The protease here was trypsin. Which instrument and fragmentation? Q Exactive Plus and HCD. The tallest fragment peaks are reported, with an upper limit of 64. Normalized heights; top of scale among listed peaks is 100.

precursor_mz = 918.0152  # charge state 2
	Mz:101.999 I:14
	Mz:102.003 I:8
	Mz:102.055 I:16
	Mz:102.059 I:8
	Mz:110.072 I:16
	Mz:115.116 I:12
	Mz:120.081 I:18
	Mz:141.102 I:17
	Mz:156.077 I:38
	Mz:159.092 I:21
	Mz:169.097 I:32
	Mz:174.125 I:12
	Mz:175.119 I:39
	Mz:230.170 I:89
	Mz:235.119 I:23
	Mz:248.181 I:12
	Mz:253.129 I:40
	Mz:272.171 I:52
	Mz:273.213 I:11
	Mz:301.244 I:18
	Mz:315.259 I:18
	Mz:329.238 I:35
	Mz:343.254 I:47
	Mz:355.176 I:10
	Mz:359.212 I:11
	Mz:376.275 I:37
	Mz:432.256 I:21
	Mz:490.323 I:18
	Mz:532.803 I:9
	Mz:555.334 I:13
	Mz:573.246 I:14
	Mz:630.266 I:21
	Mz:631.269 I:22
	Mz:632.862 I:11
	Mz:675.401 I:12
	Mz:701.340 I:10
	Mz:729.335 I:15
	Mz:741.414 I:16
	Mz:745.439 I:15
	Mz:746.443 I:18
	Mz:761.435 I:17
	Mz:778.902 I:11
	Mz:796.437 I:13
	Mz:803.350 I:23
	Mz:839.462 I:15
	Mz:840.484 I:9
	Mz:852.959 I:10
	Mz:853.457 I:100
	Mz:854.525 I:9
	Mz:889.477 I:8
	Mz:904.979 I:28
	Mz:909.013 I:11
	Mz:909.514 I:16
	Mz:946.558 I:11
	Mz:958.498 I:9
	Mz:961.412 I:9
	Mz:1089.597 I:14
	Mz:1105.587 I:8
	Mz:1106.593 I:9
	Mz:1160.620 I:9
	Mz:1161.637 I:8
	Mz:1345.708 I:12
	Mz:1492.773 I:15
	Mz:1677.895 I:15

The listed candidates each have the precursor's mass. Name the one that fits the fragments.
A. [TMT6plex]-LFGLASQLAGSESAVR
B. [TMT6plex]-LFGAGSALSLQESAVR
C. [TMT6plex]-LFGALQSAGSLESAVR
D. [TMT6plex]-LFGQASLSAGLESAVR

Option D, [TMT6plex]-LFGQASLSAGLESAVR.

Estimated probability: 99%
Fragment assignments:
mz,ion
175.119,y1
432.256,y4
889.477,y9
1089.597,y11
1160.620,y12
1345.708,y14
1492.773,y15
343.254,b1
490.323,b2
675.401,b4
746.443,b5
946.558,b7
1161.637,b10
315.259,a1
909.013,precursor-18(2+)
102.055,imm E
120.081,imm F
230.170,tag ion
909.514,precursor-18(2+)+i